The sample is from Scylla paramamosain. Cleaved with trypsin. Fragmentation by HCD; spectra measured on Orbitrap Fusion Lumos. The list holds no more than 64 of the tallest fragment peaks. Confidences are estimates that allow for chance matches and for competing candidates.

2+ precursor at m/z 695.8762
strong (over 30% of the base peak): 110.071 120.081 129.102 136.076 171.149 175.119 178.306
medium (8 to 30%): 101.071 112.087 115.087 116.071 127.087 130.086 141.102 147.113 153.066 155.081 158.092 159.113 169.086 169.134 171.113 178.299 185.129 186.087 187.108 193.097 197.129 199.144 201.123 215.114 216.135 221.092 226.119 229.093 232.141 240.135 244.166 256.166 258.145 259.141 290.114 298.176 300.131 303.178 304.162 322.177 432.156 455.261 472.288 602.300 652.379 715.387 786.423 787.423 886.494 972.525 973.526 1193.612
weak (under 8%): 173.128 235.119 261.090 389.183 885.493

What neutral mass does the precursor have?
M = (m/z − 1.00728) × 2 = 1389.738 Da.

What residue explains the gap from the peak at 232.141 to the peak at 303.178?
For a gap of 71.037, the match is alanine (A), with residue mass 71.037.

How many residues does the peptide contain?
14 residues in total.

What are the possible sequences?
- VVGYSVAIANNAGR (firm)

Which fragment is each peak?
{"175.12": "y1", "232.14": "y2", "303.18": "y3", "602.30": "y6", "715.39": "y7", "786.42": "y8", "885.49": "y9", "972.53": "y10", "199.14": "b2", "256.17": "b3", "158.09": "y1-NH3", "215.11": "y2-NH3", "171.15": "a2", "240.14": "int. SVA-H2O", "258.15": "int. SVA", "300.13": "int. ANN", "112.09": "Imm-R-NH3", "136.08": "Imm-Y", "973.53": "y10 M+1"}

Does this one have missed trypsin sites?
Missed sites: 0.

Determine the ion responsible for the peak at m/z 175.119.
m/z 175.119 is labelled y1, which refers to the last residue (R), charge 1+.

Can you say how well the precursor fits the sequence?
By calculation the m/z is 695.8755, which means an error of +1.0 ppm.